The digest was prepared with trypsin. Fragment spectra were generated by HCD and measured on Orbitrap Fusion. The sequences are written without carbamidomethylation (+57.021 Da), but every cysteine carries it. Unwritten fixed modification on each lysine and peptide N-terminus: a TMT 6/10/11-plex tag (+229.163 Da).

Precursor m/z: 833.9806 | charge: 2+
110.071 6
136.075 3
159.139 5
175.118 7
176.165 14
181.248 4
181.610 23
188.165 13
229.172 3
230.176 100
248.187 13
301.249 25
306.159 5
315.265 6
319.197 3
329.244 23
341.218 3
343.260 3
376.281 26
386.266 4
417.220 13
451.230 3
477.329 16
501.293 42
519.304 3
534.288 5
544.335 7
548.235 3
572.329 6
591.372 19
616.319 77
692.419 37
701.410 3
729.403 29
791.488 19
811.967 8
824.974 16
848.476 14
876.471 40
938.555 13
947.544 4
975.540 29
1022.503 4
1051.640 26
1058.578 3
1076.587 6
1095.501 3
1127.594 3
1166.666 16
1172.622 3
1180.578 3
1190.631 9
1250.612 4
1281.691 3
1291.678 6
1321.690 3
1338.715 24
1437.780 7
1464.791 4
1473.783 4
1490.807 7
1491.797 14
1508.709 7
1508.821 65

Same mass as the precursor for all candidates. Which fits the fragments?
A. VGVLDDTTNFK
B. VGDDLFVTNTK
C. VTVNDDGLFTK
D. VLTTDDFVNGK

Best fit: B
The counts of b and y ions that match are 6 for A, 20 for B, 6 for C and 4 for D.

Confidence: secure
Assigned peaks: 301.25 [a1], 329.24 [b1], 376.28 [y1], 386.27 [b2], 477.33 [y2], 501.29 [b3], 591.37 [y3], 616.32 [b4], 692.42 [y4], 701.41 [a5], 729.40 [b5], 791.49 [y5], 824.97 [p-H2O++], 848.48 [a6], 876.47 [b6], 938.56 [y6], 947.54 [a7], 975.54 [b7], 1051.64 [y7], 1058.58 [b8-H2O], 1076.59 [b8], 1166.67 [y8], 1172.62 [b9-H2O], 1190.63 [b9], 1281.69 [y9], 1291.68 [b10], 1321.69 [y10-NH3], 1338.72 [y10]